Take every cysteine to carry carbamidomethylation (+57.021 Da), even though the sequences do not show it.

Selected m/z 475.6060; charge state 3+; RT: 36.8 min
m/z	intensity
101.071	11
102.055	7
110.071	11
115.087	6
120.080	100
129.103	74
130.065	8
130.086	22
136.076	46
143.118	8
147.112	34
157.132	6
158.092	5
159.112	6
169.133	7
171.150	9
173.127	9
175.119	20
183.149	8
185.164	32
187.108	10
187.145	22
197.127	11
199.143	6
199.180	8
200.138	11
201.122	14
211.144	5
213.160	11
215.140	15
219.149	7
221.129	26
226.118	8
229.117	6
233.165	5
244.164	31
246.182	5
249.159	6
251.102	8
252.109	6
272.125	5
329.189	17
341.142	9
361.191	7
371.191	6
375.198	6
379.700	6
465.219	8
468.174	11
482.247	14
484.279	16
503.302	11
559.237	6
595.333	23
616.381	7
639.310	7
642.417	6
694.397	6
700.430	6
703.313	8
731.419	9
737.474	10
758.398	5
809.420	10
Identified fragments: y1 at 175.119, y3 at 329.189, y4 at 482.247, y5 at 595.333, y6 at 694.397, y7 at 809.420, b4 at 503.302, b5 at 616.381, b6 at 731.419, y1-NH3 at 158.092, y4-NH3 at 465.219, b2-H2O 2+ at 120.080, imm Q at 101.071, imm H at 110.071
Peptide: KQFVIDVLH[+15.9949]PGR - favoured / KQFVIDVLHP[+15.9949]GR - outside chance
Same sequence; the site is what is uncertain.
Precursor neutral mass: 1423.796 Da

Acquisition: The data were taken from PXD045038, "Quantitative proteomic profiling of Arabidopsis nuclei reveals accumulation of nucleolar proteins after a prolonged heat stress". This one is from Arabidopsis thaliana. Sample conditions: strain: Col-0; material: seedling nuclei; time: 15-day-old seedlings; medium: MS medium with 1% sucrose; extract: nuclear protein extract. The digesting enzyme was trypsin. Which instrument? Q Exactive Plus.